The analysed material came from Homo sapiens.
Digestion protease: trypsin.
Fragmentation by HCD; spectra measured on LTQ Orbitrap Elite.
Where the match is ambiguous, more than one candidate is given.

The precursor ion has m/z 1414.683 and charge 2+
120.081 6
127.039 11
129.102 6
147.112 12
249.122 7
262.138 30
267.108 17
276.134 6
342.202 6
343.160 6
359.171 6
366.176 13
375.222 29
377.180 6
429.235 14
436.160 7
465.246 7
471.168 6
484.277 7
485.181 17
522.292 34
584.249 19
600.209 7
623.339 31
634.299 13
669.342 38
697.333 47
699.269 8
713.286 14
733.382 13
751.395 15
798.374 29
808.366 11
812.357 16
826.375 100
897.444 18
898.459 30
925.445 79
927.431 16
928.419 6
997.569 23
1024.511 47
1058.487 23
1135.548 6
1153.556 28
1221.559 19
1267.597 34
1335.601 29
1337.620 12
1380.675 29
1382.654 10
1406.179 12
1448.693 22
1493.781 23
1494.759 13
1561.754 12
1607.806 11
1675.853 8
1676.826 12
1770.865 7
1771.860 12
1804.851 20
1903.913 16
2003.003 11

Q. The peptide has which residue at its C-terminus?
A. Lysine, symbol K.

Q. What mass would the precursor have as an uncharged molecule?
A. 2827.351 Da, obtained as 2 × (m/z − 1.00728).

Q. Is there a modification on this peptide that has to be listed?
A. Yes - carbamidomethylation on C16.

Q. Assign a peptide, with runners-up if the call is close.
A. LLDSMHEVVENLLNYC[+57.0215]FQTFLDK (prob. 0.99)

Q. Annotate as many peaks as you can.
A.
826.375 b7
925.445 b8
697.333 b6
1024.511 b9
669.342 a6
522.292 y4
1267.597 b11
623.339 y5
262.138 y2
898.459 y7
1380.675 b12
375.222 y3
1335.601 y10
1153.556 b10
1493.781 b13
1058.487 y8
1448.693 y11
1804.851 y14
1221.559 y9
897.444 a8
267.108 internal HE
485.181 internal SMHE
1903.913 y15
751.395 y6
429.235 b4
733.382 y6-H2O
366.176 internal HEV
634.299 b11++
1406.179 parent-NH3++
1561.754 y12
147.112 y1
1771.860 b15 13C
2003.003 y16
1607.806 b14
808.366 b7-H2O
465.246 internal HEVV
249.122 internal TF
1770.865 b15
343.160 internal VEN
377.180 internal FQT
276.134 internal FQ
342.202 b3
120.081 imm(F)
471.168 internal YC[+57.0215]F
129.102 y1-H2O
1135.548 b10-H2O
359.171 internal FQT-H2O

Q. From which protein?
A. Glucocorticoid receptor (NR3C1, P04150), residues 721 to 743.

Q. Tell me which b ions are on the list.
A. b3, b4, b6, b7, b8, b9, b10, b11, b12, b13, b14 and b15.